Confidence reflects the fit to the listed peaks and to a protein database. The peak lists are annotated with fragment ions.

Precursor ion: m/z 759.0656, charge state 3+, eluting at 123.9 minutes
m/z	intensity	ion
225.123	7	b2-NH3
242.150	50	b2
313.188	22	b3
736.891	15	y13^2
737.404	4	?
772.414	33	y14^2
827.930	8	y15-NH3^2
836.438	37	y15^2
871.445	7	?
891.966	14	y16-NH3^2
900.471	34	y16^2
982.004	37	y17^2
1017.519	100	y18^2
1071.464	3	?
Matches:
- LQAYQQAGGLTLVEQDQTRR | 90%
Modified residues: none | Calculated mass: 2274.1717 Da | Precursor mass error: +1.5 ppm | Intensity explained: 96% | Backbone bonds with an ion: 6 of 19 | From protein: 2-dehydropantoate 2-reductase (panE, Q88N64) | Protein positions: 38-57 | Observed mass: 2274.175 Da | Order taken from the database: L1-Q2, G8-R20

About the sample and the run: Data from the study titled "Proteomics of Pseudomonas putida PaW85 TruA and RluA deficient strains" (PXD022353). The biological material was derived from Pseudomonas putida KT2440. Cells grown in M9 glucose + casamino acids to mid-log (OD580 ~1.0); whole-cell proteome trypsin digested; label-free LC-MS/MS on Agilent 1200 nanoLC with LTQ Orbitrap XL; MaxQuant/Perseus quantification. Conditions of this sample: strain: PaW85 (KT2440 isogenic); material: whole cells; genotype: rluA deletion; medium: M9 glucose + casamino acids; time: mid-log phase. Digestion of the proteins employed trypsin. Acquired on LTQ Orbitrap XL.